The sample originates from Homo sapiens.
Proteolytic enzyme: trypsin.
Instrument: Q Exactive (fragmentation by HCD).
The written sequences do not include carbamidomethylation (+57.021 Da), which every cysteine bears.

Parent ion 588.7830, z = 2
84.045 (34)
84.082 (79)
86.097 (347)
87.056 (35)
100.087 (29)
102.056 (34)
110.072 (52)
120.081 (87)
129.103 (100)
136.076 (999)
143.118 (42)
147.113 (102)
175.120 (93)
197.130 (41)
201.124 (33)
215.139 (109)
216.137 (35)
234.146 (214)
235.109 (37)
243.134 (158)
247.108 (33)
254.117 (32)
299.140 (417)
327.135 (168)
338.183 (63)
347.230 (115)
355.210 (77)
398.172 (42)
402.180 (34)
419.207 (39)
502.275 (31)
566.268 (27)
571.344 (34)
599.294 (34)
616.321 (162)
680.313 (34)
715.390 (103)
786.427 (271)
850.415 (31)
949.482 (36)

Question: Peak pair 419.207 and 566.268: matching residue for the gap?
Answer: The spacing comes out at 147.061. That corresponds to phenylalanine (F), residue mass 147.068.

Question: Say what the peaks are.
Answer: 136.076 is imm Y, 299.140 is a2, 786.427 is y7-64, 327.135 is b2, 616.321 is y5-64, 715.390 is y6-64, 175.120 is y1, 120.081 is imm F, 355.210 is y3-64, 398.172 is b3, 419.207 is y3, 235.109 is int. YA, 949.482 is y8-64, 87.056 is imm N, 402.180 is y3-17, 680.313 is y5, 502.275 is y4-64, 850.415 is y7, 566.268 is y4

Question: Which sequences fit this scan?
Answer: {"YYAVNFPM(+15.99)R": "confident, 99%"}

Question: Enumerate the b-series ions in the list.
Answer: b2 and b3.

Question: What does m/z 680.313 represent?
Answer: m/z 680.313 is labelled y5, which refers to the last 5 residues (NFPMR), charge 1+.

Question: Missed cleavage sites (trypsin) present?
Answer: Zero.

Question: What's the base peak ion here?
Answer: The identity of the m/z 136.076 peak is imm Y: the immonium ion of tyrosine.